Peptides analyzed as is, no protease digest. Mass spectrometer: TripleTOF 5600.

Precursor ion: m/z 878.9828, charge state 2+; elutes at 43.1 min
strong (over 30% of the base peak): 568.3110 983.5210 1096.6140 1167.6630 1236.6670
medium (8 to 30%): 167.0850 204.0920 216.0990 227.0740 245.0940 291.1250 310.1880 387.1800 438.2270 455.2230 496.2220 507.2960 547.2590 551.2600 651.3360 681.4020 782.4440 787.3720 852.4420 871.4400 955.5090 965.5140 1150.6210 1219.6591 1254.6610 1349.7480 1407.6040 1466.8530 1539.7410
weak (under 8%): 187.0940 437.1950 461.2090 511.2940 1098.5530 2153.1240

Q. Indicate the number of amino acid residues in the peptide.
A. Residue count: 18.

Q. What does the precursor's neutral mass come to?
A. 1755.951 Da, obtained as 2 × (m/z − 1.00728).

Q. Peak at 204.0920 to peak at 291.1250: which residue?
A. The spacing of 87.0330 matches serine (S), whose residue mass is 87.0320.

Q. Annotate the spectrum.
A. 204.0920 y2 +QG; 291.1250 y3 +S; 568.3110 b6; 681.4020 b7 +L; 782.4440 b8 +T; 983.5210 b10 +SN; 1096.6140 b11 +L; 1167.6630 b12 +A; 1254.6610 b13 +S; 1466.8530 b15 +LV; 871.4400 y9-NH3; 852.4420 b9-NH3; 965.5140 b10-H2O; 1150.6210 b12-NH3; 1236.6670 b13-H2O; 1349.7480 b14-H2O; 216.0990 int(SQ); 455.2230 int(PVGSN)

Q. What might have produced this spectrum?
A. LPVGSNLTSNLASLVSQG
Confidence in the match: 99%
Competing matches: none

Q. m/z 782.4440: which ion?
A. The peak at m/z 782.4440 is b8: the first 8 residues (LPVGSNLT), charge 1+.

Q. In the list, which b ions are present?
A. b6, b7, b8, b10, b11, b12, b13 and b15.

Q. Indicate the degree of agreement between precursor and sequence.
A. Compared with the calculated m/z (878.9756), the error amounts to +8.2 ppm.

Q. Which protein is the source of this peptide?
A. Reticulophagy regulator 3 (RETREG3, Q86VR2), residues 387 to 404.